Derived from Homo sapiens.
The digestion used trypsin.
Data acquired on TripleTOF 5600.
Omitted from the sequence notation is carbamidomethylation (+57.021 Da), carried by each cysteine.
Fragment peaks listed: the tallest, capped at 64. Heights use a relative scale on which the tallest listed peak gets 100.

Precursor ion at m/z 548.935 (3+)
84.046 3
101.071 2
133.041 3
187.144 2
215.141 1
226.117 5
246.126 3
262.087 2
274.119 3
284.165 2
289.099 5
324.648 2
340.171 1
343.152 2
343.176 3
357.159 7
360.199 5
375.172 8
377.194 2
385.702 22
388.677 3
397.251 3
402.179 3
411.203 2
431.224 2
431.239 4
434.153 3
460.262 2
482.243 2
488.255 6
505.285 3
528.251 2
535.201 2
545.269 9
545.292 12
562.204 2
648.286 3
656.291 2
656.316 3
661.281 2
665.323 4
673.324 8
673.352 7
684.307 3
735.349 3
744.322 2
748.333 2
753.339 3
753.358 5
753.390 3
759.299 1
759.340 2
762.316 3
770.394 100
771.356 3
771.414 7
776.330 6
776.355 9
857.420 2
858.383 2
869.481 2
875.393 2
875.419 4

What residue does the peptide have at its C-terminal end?
Arginine, R.

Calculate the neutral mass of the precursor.
Take the m/z, subtract 1.00728, multiply what remains by 3, and you get 1643.783 Da.

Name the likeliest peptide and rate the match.
  ITCLCQVPQNAANR	very strong

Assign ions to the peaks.
360.199 → y3
431.239 → y4
545.269 → y5
673.352 → y6
770.394 → y7
385.702 → y7^2
215.141 → b2
375.172 → b3
488.255 → b4
648.286 → b5
776.355 → b6
875.419 → b7
343.176 → y3-17
528.251 → y5-17
656.316 → y6-17
753.358 → y7-17
377.194 → y7-17^2
357.159 → b3-18
857.420 → b7-18
858.383 → b7-17
187.144 → a2
460.262 → a4
262.087 → int TC
289.099 → int CQ
402.179 → int LCQ
411.203 → int PQNA
434.153 → int CLC
535.201 → int TCLC
84.046 → imm. Q-17
101.071 → imm. Q

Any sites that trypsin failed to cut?
There are none.

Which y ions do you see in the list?
y3, y4, y5, y6 and y7.